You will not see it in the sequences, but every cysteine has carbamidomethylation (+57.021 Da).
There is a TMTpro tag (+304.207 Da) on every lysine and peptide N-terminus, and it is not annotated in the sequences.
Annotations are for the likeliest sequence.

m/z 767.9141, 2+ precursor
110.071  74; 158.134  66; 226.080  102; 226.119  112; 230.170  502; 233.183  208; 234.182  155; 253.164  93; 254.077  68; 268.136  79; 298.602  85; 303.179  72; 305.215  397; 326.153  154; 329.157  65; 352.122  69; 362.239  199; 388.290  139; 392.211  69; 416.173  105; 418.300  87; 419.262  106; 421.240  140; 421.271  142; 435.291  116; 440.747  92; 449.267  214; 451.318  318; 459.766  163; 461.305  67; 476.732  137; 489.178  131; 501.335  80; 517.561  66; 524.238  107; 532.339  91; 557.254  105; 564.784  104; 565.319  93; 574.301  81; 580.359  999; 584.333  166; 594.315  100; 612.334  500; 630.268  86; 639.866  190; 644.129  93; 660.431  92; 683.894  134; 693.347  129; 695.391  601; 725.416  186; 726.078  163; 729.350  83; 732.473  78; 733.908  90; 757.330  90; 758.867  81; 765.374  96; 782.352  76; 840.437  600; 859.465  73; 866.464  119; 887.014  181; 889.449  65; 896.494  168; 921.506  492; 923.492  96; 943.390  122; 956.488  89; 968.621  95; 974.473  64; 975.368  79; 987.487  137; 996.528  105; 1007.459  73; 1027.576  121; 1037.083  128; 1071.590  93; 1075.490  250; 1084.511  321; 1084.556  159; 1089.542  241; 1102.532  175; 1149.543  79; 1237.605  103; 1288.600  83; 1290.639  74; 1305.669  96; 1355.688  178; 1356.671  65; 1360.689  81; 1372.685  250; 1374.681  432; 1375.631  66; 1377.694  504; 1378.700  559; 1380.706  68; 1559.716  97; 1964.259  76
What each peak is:
451.318,y1+ +K
580.359,y2+ +E
695.391,y3+ +D
923.492,y5+ +LD
362.239,b1+ +G
449.267,b2+ +S
612.334,b3+ +Y
725.416,b4+ +L
840.437,b5+ +D
1084.511,b7+ +DE
594.315,b3-H2O+
421.271,a2+
584.333,a3+
305.215,cleaved tag
Leading candidate: GSYLDDEK (prob. 99%)
Molecular formula: C55[13C]14H109N11[15N]4O23; Calculated monoisotopic mass: 1533.8172 Da; Share of listed intensity explained: 30%; Bond coverage: 7 of 7; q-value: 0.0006; Source protein: Alpha-1-acid glycoprotein 2 (ORM2, P19652); Residues: 131-138; Measured neutral mass: 1533.814 Da; Peptide ends: one end was not made by the enzyme

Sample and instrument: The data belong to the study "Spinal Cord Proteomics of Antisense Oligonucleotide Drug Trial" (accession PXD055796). Organism of origin: Homo sapiens. The sample: run type: fraction series; material: spinal cord tissue; extract: high-pH reversed-phase peptide fraction; fraction: 55. Cleaved with trypsin. MS/MS on Orbitrap Astral, fragmentation by HCD.